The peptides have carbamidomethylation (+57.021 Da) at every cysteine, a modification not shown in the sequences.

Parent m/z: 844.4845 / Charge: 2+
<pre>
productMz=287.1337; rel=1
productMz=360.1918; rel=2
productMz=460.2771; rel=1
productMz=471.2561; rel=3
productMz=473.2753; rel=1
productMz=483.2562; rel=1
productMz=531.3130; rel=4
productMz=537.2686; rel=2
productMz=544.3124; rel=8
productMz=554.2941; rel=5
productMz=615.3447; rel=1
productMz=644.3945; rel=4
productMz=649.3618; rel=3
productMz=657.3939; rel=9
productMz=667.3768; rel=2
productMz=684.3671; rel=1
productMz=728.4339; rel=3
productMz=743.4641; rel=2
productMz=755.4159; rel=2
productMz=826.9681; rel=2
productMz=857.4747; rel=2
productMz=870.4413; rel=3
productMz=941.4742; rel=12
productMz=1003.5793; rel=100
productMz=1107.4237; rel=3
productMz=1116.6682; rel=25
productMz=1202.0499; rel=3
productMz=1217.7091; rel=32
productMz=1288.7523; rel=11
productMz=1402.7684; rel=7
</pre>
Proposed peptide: ALTNATLPYVIALAEK
Conf.: 0.99
Close rivals: none close
Modified residues: none
Elemental formula: C78H130N18O23
Share of listed intensity explained: 83%
Backbone bonds with an ion: 8 of 15
From protein: Alanine dehydrogenase (aldA, A0AAI8ZKS0)
Protein positions: 312-327
Protein's organism: Clavibacter nebraskensis
Order not fixed by the main ion series: A1-N4, P8-Y9, L13-K16
Ions assigned: [(1003.5793, "y(9)+"), (1217.7091, "y(11)+"), (1116.6682, "y(10)+"), (1288.7523, "y(12)+"), (657.3939, "internal PYVIAL"), (544.3124, "internal PYVIA"), (554.2941, "b(6)-H2O+"), (644.3945, "y(6)+"), (531.3130, "y(5)+"), (471.2561, "b(5)+"), (667.3768, "b(7)-H2O+"), (743.4641, "y(7)+"), (360.1918, "internal PYV"), (287.1337, "internal TNA"), (460.2771, "y(4)+"), (473.2753, "internal LPYV")]

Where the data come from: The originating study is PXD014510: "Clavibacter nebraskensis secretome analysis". The biological source of the sample is Clavibacter nebraskensis NCPPB 2581. Sample conditions: material: bacterial secretome; strain: DOAB232 (weakly aggressive); medium: tomato xylem sap (non-host). Protease used: trypsin. The experiment used Q Exactive as its mass spectrometer.